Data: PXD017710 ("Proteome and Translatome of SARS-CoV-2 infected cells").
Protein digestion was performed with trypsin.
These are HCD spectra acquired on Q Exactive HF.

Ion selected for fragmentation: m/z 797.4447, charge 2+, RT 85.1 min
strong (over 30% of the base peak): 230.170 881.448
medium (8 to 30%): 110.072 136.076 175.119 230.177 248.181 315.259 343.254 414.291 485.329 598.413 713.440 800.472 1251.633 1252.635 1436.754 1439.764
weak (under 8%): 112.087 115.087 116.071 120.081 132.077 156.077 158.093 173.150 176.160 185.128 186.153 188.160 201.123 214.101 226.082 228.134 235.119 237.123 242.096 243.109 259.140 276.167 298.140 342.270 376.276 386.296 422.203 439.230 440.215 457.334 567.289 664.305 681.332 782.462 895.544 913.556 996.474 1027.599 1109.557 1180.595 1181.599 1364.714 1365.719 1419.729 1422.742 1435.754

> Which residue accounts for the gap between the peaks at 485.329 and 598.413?
That is a gap of 113.084, so it matches leucine or isoleucine (L/I) (residue mass 113.084).

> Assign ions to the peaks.
175.119 y1, 276.167 y2, 439.230 y3, 567.289 y4, 681.332 y5, 881.448 y7, 996.474 y8, 1109.557 y9, 1180.595 y10, 1251.633 y11, 343.254 b1, 414.291 b2, 485.329 b3, 598.413 b4, 713.440 b5, 800.472 b6, 913.556 b7, 1027.599 b8, 158.093 y1-NH3, 259.140 y2-NH3, 422.203 y3-NH3, 664.305 y5-NH3, 782.462 b6-H2O, 895.544 b7-H2O, 315.259 a1, 386.296 a2, 457.334 a3, 185.128 int(AI), 201.123 int(SL), 228.134 int(LN), 243.109 int(NQ), 112.087 imm. R-NH3, 136.076 imm. Y, 230.170 whole tag, 1181.599 y10 iso1, 1252.635 y11 iso1

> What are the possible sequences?
(tmt)-IAAIDSLNQYTR
Reliability: 0.99
Lower-ranked matches: none found

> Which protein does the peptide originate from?
Kynurenine--oxoglutarate transaminase 3 (KYAT3, Q6YP21), residues 88 to 99.

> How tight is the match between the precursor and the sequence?
By calculation the m/z is 797.4435, which means an error of +1.5 ppm.

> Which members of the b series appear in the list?
b1, b2, b3, b4, b5, b6, b7 and b8.